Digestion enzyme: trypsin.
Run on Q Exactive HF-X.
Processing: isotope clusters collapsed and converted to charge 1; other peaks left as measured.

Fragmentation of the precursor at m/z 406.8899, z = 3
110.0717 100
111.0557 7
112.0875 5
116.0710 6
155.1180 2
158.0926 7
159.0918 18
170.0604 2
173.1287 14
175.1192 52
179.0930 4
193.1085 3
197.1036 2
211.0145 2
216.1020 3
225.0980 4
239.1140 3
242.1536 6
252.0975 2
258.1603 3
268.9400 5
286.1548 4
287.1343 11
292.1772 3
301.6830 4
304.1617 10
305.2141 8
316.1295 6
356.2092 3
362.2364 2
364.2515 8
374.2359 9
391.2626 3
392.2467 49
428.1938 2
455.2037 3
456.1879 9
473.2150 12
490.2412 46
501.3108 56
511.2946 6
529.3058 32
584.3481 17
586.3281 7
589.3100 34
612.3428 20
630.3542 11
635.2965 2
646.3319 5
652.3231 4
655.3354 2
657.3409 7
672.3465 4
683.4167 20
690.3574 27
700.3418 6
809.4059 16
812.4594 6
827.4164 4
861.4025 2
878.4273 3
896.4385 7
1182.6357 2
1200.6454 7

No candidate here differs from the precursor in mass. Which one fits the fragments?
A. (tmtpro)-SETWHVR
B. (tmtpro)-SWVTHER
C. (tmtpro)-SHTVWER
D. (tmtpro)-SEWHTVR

Final answer: C, (tmtpro)-SHTVWER. The b and y ion matches total 3 for A, 4 for B, 9 for C and 3 for D.

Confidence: 99%
Peak annotations: [(175.1192, "y(1)"), (304.1617, "y(2)"), (490.2412, "y(3)"), (589.3100, "y(4)"), (690.3574, "y(5)"), (827.4164, "y(6)"), (392.2467, "b(1)"), (529.3058, "b(2)"), (630.3542, "b(3)"), (158.0926, "y(1)-NH3"), (286.1548, "y(2)-H2O"), (287.1343, "y(2)-NH3"), (473.2150, "y(3)-NH3"), (672.3465, "y(5)-H2O"), (809.4059, "y(6)-H2O"), (511.2946, "b(2)-H2O"), (612.3428, "b(3)-H2O"), (356.2092, "b(4)-H2O^2+"), (364.2515, "a(1)"), (501.3108, "a(2)"), (239.1140, "internal HT"), (316.1295, "internal WE"), (110.0717, "H immonium"), (112.0875, "R-NH3 immonium"), (159.0918, "W immonium"), (305.2141, "intact tag")]